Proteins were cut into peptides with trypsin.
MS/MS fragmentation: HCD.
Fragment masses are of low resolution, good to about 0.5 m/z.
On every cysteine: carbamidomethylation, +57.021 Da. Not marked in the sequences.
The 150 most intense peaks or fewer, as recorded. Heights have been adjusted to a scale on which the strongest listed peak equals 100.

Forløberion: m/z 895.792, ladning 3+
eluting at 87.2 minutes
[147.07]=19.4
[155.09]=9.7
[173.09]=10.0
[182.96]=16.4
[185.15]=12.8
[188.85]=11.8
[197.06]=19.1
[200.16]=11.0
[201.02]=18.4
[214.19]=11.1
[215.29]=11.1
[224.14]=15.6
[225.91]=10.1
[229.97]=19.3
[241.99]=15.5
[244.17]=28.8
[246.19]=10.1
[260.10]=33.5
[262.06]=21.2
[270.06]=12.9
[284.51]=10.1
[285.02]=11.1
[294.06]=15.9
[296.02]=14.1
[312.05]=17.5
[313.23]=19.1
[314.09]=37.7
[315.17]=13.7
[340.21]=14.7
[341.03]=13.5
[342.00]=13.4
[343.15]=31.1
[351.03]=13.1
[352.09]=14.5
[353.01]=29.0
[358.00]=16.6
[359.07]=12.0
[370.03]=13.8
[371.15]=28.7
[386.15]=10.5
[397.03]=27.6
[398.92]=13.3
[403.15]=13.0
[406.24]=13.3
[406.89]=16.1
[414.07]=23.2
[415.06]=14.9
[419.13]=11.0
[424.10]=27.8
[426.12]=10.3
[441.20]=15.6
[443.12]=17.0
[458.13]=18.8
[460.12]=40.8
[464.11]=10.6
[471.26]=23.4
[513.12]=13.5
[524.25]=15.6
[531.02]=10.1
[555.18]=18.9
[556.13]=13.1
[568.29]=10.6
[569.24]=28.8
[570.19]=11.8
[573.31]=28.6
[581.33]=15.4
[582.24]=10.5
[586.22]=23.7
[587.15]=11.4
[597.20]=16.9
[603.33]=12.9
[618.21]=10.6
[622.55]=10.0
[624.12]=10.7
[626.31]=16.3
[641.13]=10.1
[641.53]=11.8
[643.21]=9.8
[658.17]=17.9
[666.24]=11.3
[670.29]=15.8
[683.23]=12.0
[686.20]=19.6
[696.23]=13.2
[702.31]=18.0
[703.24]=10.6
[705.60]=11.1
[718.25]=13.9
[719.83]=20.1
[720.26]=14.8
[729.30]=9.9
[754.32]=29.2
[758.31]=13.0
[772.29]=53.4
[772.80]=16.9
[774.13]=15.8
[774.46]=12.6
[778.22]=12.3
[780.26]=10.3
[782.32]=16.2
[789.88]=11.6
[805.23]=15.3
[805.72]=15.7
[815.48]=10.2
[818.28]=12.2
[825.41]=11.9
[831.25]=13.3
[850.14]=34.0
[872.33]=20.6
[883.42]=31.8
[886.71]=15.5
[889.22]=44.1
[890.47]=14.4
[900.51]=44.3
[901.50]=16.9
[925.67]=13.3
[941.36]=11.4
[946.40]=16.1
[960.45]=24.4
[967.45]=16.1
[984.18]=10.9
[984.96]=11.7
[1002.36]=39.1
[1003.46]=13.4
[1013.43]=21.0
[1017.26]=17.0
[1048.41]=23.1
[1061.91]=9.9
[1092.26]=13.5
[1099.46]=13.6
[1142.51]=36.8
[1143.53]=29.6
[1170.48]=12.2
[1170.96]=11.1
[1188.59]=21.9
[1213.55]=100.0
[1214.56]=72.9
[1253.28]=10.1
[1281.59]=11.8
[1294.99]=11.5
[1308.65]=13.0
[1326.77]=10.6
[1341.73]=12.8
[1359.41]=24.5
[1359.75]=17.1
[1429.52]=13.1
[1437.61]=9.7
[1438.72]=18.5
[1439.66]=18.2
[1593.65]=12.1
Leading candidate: [Carbamyl]-KLEGDSTDLNDQIAELQAQIAELK
P(correct): 75%
Alternative assignments: another sequence or form, probability 25%
Precursor neutral mass: 2684.354 Da
Fragment assignments: 147.07 [y1], 260.10 [y2], 460.12 [y4], 573.31 [y5], 772.29 [y7], 900.51 [y8], 1013.43 [y9], 1142.51 [y10], 1213.55 [y11], 285.02 [b2], 414.07 [b3], 586.22 [b5], 889.22 [b8], 1002.36 [b9], 1359.41 [b12], 371.15 [y3-H2O], 754.32 [y7-H2O], 386.15 [a3], 443.12 [y4-NH3 or a4], 587.15 [b5+i], 901.50 [y8+i], 1003.46 [b9+i], 1143.53 [y10+i], 1214.56 [y11+i]